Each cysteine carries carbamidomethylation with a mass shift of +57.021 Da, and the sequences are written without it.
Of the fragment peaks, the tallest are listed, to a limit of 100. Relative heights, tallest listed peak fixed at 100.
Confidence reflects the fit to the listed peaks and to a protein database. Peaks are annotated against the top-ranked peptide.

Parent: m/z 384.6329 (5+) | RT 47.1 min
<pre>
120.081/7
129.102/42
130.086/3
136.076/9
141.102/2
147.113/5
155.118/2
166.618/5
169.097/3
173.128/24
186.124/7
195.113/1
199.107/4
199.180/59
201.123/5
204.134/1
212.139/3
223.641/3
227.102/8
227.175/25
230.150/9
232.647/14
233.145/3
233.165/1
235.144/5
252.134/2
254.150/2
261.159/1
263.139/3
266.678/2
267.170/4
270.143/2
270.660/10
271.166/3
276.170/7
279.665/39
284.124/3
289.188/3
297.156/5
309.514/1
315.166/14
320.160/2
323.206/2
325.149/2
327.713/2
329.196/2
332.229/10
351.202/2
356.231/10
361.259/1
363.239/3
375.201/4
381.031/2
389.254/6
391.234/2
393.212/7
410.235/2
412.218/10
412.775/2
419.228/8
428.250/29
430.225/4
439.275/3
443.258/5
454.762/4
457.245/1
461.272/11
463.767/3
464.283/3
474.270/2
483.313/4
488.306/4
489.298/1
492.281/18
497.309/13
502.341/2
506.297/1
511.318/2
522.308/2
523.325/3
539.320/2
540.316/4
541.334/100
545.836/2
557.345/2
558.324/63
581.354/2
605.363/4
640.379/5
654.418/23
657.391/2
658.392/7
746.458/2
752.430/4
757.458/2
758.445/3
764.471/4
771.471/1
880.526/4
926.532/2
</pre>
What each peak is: 147.113: y1, 332.229: y3, 166.618: y3 2+, 461.272: y4, 558.324: y5, 279.665: y5 2+, 657.391: y6, 329.196: y6 2+, 758.445: y7, 926.532: y9, 463.767: y9 2+, 309.514: y9 3+, 230.150: b2, 393.212: b3, 492.281: b4, 605.363: b5, 752.430: b6, 880.526: b7, 497.309: b8 2+, 545.836: b9 2+, 581.354: b10 2+, 129.102: y1-H2O, 130.086: y1-NH3, 443.258: y4-H2O, 540.316: y5-H2O, 270.660: y5-H2O 2+, 454.762: y9-H2O 2+, 212.139: b2-H2O, 375.201: b3-H2O, 474.270: b4-H2O, 488.306: b8-H2O 2+, 464.283: a4, 381.031: precursor-H2O 5+, 640.379: precursor 3+, 252.134: int PAT-H2O, 270.143: int PAT, 284.124: int PEG, 297.156: int EGK-H2O, 315.166: int EGK, 389.254: int IFK, 391.234: int KYV, 412.218: int PEGK, 502.341: int IFKI, 120.081: Imm-F, 136.076: Imm-Y
Assignment: TKYVIFKIPATVPEGKK
Conf.: 0.99
Error: -0.5 ppm; Intensity explained: 46%; Source protein: Beta,beta-carotene 15,15'-dioxygenase (BCO1, Q9HAY6); Residues: 194-210; Organism: Homo sapiens; Precursor neutral mass: 1918.128 Da; Order not shown by the fragments: T1-K2, G15-K16

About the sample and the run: The origin of the sample is Homo sapiens. Proteolysis: trypsin. MS2 fragmentation method: HCD.